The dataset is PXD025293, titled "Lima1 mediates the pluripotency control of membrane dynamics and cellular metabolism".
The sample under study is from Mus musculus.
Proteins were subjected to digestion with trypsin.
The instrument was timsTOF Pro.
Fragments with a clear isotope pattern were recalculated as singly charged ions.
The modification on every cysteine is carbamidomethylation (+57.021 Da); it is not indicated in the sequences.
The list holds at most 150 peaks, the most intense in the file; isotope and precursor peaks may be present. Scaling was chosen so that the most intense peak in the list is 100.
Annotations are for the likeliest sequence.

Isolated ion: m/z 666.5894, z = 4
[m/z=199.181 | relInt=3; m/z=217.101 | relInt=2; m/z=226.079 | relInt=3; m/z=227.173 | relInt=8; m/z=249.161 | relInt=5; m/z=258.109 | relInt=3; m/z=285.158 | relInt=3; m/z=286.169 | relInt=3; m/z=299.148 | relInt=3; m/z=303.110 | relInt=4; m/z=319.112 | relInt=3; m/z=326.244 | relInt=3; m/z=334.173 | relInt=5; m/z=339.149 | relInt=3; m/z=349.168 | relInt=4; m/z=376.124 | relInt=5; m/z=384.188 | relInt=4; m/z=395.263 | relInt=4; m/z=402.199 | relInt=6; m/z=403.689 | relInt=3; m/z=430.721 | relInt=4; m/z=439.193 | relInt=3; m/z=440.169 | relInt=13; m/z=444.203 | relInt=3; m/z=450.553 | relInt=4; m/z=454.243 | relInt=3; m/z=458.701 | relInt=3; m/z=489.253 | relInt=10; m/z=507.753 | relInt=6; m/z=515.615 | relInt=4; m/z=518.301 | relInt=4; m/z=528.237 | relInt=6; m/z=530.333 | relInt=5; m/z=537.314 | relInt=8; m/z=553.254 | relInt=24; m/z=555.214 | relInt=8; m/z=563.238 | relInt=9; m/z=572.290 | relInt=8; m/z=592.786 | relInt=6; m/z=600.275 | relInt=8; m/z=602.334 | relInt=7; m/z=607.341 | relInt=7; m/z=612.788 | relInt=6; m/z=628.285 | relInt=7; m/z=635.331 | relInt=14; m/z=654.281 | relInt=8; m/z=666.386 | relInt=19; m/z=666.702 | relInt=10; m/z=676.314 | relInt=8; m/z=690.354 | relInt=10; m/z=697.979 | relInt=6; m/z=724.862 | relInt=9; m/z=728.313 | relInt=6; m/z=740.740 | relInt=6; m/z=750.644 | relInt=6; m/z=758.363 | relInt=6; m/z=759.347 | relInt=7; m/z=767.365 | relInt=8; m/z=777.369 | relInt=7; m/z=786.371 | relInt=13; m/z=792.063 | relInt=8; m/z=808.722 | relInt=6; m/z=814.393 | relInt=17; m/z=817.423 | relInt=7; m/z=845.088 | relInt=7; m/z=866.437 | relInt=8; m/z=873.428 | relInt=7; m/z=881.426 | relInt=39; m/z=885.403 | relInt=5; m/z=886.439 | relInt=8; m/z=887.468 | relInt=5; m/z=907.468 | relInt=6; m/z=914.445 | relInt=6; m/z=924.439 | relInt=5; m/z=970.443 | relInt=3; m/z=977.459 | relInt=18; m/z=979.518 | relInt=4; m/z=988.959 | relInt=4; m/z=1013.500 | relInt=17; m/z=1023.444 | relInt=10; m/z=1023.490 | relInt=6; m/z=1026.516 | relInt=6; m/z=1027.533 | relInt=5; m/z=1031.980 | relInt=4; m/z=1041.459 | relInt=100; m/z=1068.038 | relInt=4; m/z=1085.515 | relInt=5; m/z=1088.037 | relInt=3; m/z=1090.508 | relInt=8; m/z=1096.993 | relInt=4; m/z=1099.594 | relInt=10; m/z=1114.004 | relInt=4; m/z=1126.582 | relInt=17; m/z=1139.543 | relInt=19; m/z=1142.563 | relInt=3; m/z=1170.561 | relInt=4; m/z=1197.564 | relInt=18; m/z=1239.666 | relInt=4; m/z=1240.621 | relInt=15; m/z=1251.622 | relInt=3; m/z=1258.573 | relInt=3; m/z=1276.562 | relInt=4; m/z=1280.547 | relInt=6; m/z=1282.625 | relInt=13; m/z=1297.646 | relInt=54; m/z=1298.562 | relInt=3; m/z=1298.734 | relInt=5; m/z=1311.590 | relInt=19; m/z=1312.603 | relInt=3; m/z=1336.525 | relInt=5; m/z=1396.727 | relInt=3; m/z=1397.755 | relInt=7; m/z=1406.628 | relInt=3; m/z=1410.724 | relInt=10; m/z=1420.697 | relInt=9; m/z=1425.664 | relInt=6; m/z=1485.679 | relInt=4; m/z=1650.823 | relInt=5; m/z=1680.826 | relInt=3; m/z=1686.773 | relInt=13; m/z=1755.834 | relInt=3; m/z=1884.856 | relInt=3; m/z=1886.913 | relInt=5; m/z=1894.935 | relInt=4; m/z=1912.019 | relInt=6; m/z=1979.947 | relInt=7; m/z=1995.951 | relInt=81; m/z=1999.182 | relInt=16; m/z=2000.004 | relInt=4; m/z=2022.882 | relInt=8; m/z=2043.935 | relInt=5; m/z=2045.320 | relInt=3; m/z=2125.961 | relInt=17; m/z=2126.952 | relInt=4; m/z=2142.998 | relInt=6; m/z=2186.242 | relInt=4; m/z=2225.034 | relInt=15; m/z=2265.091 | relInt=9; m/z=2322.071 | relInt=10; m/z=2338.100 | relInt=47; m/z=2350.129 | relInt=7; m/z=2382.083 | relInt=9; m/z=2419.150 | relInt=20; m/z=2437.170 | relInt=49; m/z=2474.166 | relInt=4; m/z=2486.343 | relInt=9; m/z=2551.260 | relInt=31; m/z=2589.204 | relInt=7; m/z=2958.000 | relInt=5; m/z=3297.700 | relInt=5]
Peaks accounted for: 199.181 is a2+, 227.173 is b2+, 303.110 is y2+, 326.244 is b3+, 440.169 is y3+, 489.253 is y4-CH4SO+, 553.254 is y4+, 777.369 is y13-H2O++, 786.371 is y13++, 881.426 is y7+, 977.459 is y8-CH4SO+, 1023.444 is y8-H2O+, 1041.459 is y8+, 1239.666 is b11+, 1311.590 is y11+, 1312.603 is y11+ iso1, 1686.773 is y14+, 2125.961 is y18+, 2126.952 is y18+ iso1, 2225.034 is y19+, 2338.100 is y20+, 2419.150 is y21-H2O+, 2437.170 is y21+
Proposed peptides: {"ILVLVSHSQDFLNGVCTNIIHM[Oxidation]H": "95%"}
Modified residues: oxidation on M22; Molecular formula: C117H187N33O34S2; Precursor error: -2.8 ppm; Matched intensity: 32%; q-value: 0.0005; Protein match: ATP-binding cassette sub-family F member 2 (Abcf2, Q99LE6); Precursor neutral mass: 2662.328 Da